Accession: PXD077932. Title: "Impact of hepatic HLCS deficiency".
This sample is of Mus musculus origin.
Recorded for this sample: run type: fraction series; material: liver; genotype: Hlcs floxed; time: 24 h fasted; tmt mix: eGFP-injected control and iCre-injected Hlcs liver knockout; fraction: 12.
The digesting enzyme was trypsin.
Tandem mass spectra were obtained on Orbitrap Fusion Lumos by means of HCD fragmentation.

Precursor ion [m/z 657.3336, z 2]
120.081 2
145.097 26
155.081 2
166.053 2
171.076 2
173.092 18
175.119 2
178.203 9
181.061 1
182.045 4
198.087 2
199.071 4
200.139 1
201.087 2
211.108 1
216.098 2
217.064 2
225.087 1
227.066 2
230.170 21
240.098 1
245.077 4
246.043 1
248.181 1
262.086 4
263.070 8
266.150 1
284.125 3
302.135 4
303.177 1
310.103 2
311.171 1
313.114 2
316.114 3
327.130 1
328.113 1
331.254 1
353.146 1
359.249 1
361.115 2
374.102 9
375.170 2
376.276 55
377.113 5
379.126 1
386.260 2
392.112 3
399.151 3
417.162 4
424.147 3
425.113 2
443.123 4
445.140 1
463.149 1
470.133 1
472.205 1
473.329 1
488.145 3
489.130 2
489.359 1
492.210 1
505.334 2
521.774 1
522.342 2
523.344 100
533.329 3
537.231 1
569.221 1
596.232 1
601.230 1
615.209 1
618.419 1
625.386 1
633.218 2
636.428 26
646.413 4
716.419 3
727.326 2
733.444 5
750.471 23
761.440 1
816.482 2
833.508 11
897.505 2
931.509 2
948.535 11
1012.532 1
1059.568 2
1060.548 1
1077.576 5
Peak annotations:
y1 +K[TMT6plex] 376.276
y2 +F 523.344
y3 +L 636.428
y4 +N 750.471
y5 +M[Oxidation] 897.505
y6 +D 1012.532
b2 +TA 173.092
b3 +E 302.135
b4 +D 417.162
y1-NH3 359.249
y2-H2O 505.334
y3-H2O 618.419
y4-NH3 733.444
y5-CH4SO 833.508
y6-CH4SO 948.535
y7-CH4SO 1077.576
b2-H2O 155.081
b3-H2O 284.125
b4-H2O 399.151
b7-CH4SO 727.326
a2 145.097
internal AE 201.087
internal ED-H2O 227.066
internal ED 245.077
internal M[Oxidation]N 262.086
internal DM[Oxidation] 263.070
internal AED 316.114
internal EDM[Oxidation]-H2O 374.102
internal M[Oxidation]NL 375.170
internal DM[Oxidation]N 377.113
internal EDM[Oxidation] 392.112
internal AEDM[Oxidation] 463.149
imm. F 120.081
tag ion 230.170
Putative peptide: TAEDM[Oxidation]NLFK[TMT6plex]
Assignment confidence: 99%
Share of listed intensity explained: 78%
Cleavages seen: 7 of 8
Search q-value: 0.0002
Protein: Acyl-CoA 6-desaturase (Fads2, Q9Z0R9)
Residues: 119-127
Precursor neutral mass: 1312.653 Da
Residues whose order the peaks leave open: T1-A2